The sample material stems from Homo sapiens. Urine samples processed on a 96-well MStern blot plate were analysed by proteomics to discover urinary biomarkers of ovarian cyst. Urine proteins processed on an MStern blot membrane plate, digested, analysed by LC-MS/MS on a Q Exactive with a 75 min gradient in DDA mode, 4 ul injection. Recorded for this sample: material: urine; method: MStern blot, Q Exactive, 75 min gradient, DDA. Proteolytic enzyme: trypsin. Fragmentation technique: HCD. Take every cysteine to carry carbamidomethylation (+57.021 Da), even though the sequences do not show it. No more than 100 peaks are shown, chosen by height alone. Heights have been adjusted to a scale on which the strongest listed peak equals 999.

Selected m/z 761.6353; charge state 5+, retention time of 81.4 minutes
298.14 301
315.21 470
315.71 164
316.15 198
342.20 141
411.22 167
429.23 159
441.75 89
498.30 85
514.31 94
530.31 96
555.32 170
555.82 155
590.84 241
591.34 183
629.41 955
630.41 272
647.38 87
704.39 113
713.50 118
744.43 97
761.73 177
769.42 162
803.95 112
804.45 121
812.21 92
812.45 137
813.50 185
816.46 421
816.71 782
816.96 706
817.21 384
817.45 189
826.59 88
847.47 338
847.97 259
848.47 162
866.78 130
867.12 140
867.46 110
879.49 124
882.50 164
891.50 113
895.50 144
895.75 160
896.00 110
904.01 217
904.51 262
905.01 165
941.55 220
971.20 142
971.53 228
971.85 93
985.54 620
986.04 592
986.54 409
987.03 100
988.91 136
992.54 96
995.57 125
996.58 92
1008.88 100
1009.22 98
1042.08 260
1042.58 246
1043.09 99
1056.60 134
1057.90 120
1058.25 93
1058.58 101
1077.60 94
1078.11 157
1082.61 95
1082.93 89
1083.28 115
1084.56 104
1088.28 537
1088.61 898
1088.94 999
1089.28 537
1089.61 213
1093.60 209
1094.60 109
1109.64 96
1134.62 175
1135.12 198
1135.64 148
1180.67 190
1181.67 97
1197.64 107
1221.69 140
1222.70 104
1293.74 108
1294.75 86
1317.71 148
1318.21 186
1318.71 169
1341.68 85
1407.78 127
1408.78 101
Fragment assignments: 629.41: y5 | 315.21: y5²⁺ | 744.43: y6 | 891.50: y7 | 992.54: y8 | 1093.60: y9 | 1221.69: y10 | 1407.78: y11 | 704.39: y11²⁺ | 803.95: y13²⁺ | 847.47: y14²⁺ | 904.01: y15²⁺ | 985.54: y16²⁺ | 1042.08: y17²⁺ | 1077.60: y18²⁺ | 1134.62: y19²⁺ | 1088.28: y28³⁺ | 342.20: b3 | 429.23: b4 | 904.51: b24³⁺ | 895.50: y15-NH3²⁺ | 411.22: b4-H2O | 816.96: b15-H2O²⁺ | 298.14: int. LDS-H2O | 316.15: int. LDS | 514.31: int. AKWK | 315.71: y5²⁺+i | 630.41: y5+i | 804.45: y13²⁺+i | 817.45: b15-H2O²⁺+i | 847.97: y14²⁺+i | 848.47: y14²⁺+2i | 896.00: y15-NH3²⁺+i | 986.04: y16²⁺+i | 986.54: y16²⁺+2i | 1042.58: y17²⁺+i | 1043.09: y17²⁺+2i | 1078.11: y18²⁺+i | 1088.61: y28³⁺+i | 1088.94: y28³⁺+2i | 1089.28: y28³⁺+3i | 1094.60: y9+i | 1135.12: y19²⁺+i | 1408.78: y11+i
Rank 1: LLDSLPSDTRLVLLNAIYLSAKWKTTFDPKKTR - 0.99
Modifications: none | Molecular formula: C175H287N45O49 | Theoretical neutral mass: 3803.1349 Da | Mass error: +1.4 ppm | Share of listed intensity explained: 59% | Cleavages seen: 17 of 32 | Protein: Plasma protease C1 inhibitor (SERPING1, P05155) | Measured neutral mass: 3803.140 Da | Order not shown by the fragments: L1-D3, P6-L14, A21-K22, P29-R33